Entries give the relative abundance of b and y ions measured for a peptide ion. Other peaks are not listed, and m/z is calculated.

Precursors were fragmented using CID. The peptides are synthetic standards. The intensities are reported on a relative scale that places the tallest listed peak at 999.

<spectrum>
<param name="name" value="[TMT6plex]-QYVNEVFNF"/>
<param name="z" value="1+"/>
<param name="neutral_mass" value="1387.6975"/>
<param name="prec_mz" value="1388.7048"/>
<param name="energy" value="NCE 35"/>
<mz_values>1223.626 1109.583 962.514 863.446 734.403 620.361 521.292</mz_values>
<intensity_values>719 699 999 759 210 220 130</intensity_values>
<annotation>"b8" "b7" "b6" "b5" "b4" "b3" "b2"</annotation>
</spectrum>

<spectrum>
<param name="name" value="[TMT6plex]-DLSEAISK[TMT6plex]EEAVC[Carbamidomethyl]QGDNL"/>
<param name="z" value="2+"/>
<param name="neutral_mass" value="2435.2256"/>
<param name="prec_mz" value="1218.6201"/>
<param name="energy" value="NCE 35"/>
<mz_values>1978.959 1891.927 1890.988 1762.884 1730.958 1691.847 1631.889 1578.763 1560.852 1491.731 1431.810 1302.767 1153.073 1134.473 1096.051 1046.525 1038.538 1010.027 1005.431 946.467 945.509 876.388 865.982 858.477 816.448 805.351 789.885 780.930 746.369 745.393 716.408 706.282 674.356 546.252 545.313 458.281 345.197</mz_values>
<intensity_values>10 20 20 50 140 10 100 90 110 20 100 50 400 50 999 20 50 250 40 80 120 40 230 190 170 10 30 180 30 120 60 50 150 30 50 50 50</intensity_values>
<annotation>"y16" "y15" "b13" "y14" "b12" "y13" "b11" "y12" "b10" "y11" "b9" "b8" "b17(2+)" "y10" "b16(2+)" "y17(2+)" "b15(2+)" "b14(2+)" "y9" "y15(2+)" "b7" "y8" "b12(2+)" "b6" "b11(2+)" "y7" "y12(2+)" "b10(2+)" "y11(2+)" "b5" "b9(2+)" "y6" "b4" "y5" "b3" "b2" "b1"</annotation>
</spectrum>

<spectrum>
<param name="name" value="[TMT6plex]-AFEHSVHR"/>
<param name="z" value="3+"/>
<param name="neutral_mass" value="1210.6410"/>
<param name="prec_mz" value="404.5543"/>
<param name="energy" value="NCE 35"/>
<mz_values>900.478 801.409 714.377 635.337 577.318 519.272 498.278 456.228 450.742 448.276 411.246 382.694 357.692 318.172 312.178 301.207 249.643 175.119</mz_values>
<intensity_values>60 20 40 40 849 370 999 90 40 160 290 140 889 260 200 40 80 370</intensity_values>
<annotation>"b6" "b5" "b4" "y5" "b3" "b7(2+)" "y4" "y7(2+)" "b6(2+)" "b2" "y3" "y6(2+)" "b4(2+)" "y5(2+)" "y2" "b1" "y4(2+)" "y1"</annotation>
</spectrum>

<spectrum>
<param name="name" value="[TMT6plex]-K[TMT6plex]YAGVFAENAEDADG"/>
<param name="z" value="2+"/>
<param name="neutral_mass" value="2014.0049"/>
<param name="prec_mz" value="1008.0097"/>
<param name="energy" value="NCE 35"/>
<mz_values>1509.847 1438.809 1428.591 1324.767 1195.724 1124.687 1038.401 977.618 970.494 912.980 891.333 878.550 877.462 821.529 820.296 755.427 750.491 719.908 691.253 662.887 598.366 587.428</mz_values>
<intensity_values>20 30 10 80 80 90 10 150 879 210 20 90 999 90 330 220 40 250 10 160 60 50</intensity_values>
<annotation>"b10" "b9" "y14" "b8" "b7" "b6" "y10" "b5" "b14(2+)" "b13(2+)" "y9" "b4" "b12(2+)" "b3" "y8" "b10(2+)" "b2" "b9(2+)" "y7" "b8(2+)" "b7(2+)" "b1"</annotation>
</spectrum>

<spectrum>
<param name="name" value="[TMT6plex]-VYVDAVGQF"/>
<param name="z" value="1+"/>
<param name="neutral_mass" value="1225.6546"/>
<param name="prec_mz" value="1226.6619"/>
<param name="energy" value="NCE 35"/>
<mz_values>1061.583 933.524 898.430 876.503 777.434 706.397 591.370 492.302</mz_values>
<intensity_values>689 270 20 969 699 999 170 140</intensity_values>
<annotation>"b8" "b7" "y8" "b6" "b5" "b4" "b3" "b2"</annotation>
</spectrum>

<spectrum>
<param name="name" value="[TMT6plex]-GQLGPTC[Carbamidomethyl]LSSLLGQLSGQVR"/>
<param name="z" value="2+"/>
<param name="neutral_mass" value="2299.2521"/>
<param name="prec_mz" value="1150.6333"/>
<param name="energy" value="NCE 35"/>
<mz_values>1899.021 1886.016 1841.999 1772.932 1754.967 1715.911 1641.883 1618.858 1517.810 1513.825 1456.803 1357.780 1343.719 1244.696 1230.635 1157.664 1070.632 1056.571 1007.541 957.548 943.487 886.970 858.459 844.464 809.933 787.442 783.456 759.409 682.409 659.383 622.852 585.356 546.299 535.819 528.334 459.267 415.250 402.246</mz_values>
<intensity_values>20 300 90 999 230 649 250 80 330 150 559 370 470 789 320 290 330 450 20 639 410 20 20 969 30 150 230 10 40 220 10 639 220 20 579 90 509 30</intensity_values>
<annotation>"b17" "y18" "b16" "y17" "b15" "y16" "b14" "y15" "y14" "b13" "b12" "y13" "b11" "y12" "b10" "y11" "y10" "b8" "y19(2+)" "y9" "b7" "y17(2+)" "y16(2+)" "y8" "y15(2+)" "y7" "b6" "y14(2+)" "b5" "y6" "y12(2+)" "b4" "y5" "y10(2+)" "b3" "y4" "b2" "y3"</annotation>
</spectrum>

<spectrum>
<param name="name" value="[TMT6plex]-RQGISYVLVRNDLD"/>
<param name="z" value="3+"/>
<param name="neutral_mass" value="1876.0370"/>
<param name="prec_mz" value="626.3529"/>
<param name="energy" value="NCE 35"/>
<mz_values>1106.584 943.521 934.531 872.507 844.452 815.965 771.467 758.451 731.368 701.430 632.300 597.312 573.845 571.351 517.303 514.330 472.264 467.769 386.271</mz_values>
<intensity_values>53 158 53 53 526 263 105 53 263 105 53 105 999 105 736 53 53 316 210</intensity_values>
<annotation>"y9" "y8" "b6" "b13(2+)" "y7" "b12(2+)" "b5" "b11(2+)" "y6" "b10(2+)" "y5" "y10(2+)" "b8(2+)" "b3" "b7(2+)" "b2" "y8(2+)" "b6(2+)" "b1"</annotation>
</spectrum>

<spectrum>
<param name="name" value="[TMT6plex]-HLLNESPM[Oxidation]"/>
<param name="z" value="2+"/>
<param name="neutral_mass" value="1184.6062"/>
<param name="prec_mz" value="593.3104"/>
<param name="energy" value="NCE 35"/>
<mz_values>923.515 836.483 819.392 707.440 706.308 510.787 480.313 479.181 462.261 367.229 350.138 263.106</mz_values>
<intensity_values>999 220 20 90 20 110 190 30 80 40 130 659</intensity_values>
<annotation>"b6" "b5" "y7" "b4" "y6" "b7(2+)" "b2" "y4" "b6(2+)" "b1" "y3" "y2"</annotation>
</spectrum>

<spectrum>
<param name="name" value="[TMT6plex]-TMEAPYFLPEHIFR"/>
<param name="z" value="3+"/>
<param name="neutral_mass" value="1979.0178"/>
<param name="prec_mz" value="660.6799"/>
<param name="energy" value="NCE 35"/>
<mz_values>1221.641 1182.607 1069.523 1058.578 922.454 911.510 903.460 829.926 798.426 773.384 759.391 701.373 695.369 591.301 572.330 529.793 462.258 456.259 435.271 399.716 331.218 322.187 286.669</mz_values>
<intensity_values>10 110 230 60 370 140 20 40 999 30 10 50 20 230 90 50 110 100 50 240 20 30 40</intensity_values>
<annotation>"y9" "b8" "b7" "y8" "b6" "y7" "b13(2+)" "b12(2+)" "y6" "b11(2+)" "b5" "y5" "y11(2+)" "b3" "y4" "y8(2+)" "b2" "y7(2+)" "y3" "y6(2+)" "b1" "y2" "y4(2+)"</annotation>
</spectrum>

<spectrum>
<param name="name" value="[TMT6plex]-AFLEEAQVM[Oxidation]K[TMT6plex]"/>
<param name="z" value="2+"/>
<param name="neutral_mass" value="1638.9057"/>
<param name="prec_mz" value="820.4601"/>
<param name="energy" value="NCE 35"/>
<mz_values>1117.609 1079.560 1018.541 950.518 890.482 690.402 561.360 523.311 448.276 376.276 301.207</mz_values>
<intensity_values>666 333 666 333 333 999 666 333 666 333 333</intensity_values>
<annotation>"b8" "y7" "b7" "y6" "b6" "b4" "b3" "y2" "b2" "y1" "b1"</annotation>
</spectrum>

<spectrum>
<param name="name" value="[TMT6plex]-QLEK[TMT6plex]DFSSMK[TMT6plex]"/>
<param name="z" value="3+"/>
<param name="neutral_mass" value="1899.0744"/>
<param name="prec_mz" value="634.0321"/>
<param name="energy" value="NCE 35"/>
<mz_values>1072.640 943.476 828.449 771.934 762.910 715.392 697.390 681.380 653.874 610.358 600.355 594.348 536.824 507.316 479.310 414.728 376.276 358.229</mz_values>
<intensity_values>40 60 270 30 40 20 90 120 100 130 20 100 999 50 130 70 120 70</intensity_values>
<annotation>"b5" "y6" "y5" "y9(2+)" "b9(2+)" "y8(2+)" "b8(2+)" "y4" "b7(2+)" "b6(2+)" "b3" "y3" "b5(2+)" "y2" "b4(2+)" "y5(2+)" "y1" "b1"</annotation>
</spectrum>

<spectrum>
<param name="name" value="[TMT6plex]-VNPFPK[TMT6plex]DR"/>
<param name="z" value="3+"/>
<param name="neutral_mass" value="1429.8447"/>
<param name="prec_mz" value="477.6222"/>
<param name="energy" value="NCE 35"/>
<mz_values>1102.621 744.457 687.403 628.874 571.360 551.814 494.793 443.282 372.732 329.239 175.119</mz_values>
<intensity_values>10 50 30 999 40 80 50 230 30 50 130</intensity_values>
<annotation>"y7" "y4" "b4" "b7(2+)" "b6(2+)" "y7(2+)" "y6(2+)" "b2" "y4(2+)" "b1" "y1"</annotation>
</spectrum>

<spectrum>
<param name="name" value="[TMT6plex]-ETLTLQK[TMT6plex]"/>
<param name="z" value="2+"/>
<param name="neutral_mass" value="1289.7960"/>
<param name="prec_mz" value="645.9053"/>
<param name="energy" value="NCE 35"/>
<mz_values>932.598 915.535 831.550 787.476 718.466 674.392 617.418 573.345 504.334 466.803 460.260 416.279 376.276 359.737 359.213</mz_values>
<intensity_values>579 390 340 240 559 340 999 260 659 50 220 70 579 80 340</intensity_values>
<annotation>"y6" "b6" "y5" "b5" "y4" "b4" "y3" "b3" "y2" "y6(2+)" "b2" "y5(2+)" "y1" "y4(2+)" "b1"</annotation>
</spectrum>

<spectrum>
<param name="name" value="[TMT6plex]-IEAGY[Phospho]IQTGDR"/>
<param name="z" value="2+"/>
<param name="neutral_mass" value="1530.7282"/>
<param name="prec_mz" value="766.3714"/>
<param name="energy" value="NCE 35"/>
<mz_values>1357.624 1242.597 1189.489 1185.575 1084.528 1060.446 989.409 956.469 932.387 843.385 689.358 600.355 595.248 576.274 543.334 530.727 472.297 448.215 347.167 345.182 343.254 290.146</mz_values>
<intensity_values>999 70 230 90 460 949 440 440 70 480 190 160 10 110 310 20 709 200 160 40 360 30</intensity_values>
<annotation>"b10" "b9" "y10" "b8" "b7" "y9" "y8" "b6" "y7" "b5" "y6" "b4" "y10(2+)" "y5" "b3" "y9(2+)" "b2" "y4" "y3" "y6(2+)" "b1" "y2"</annotation>
</spectrum>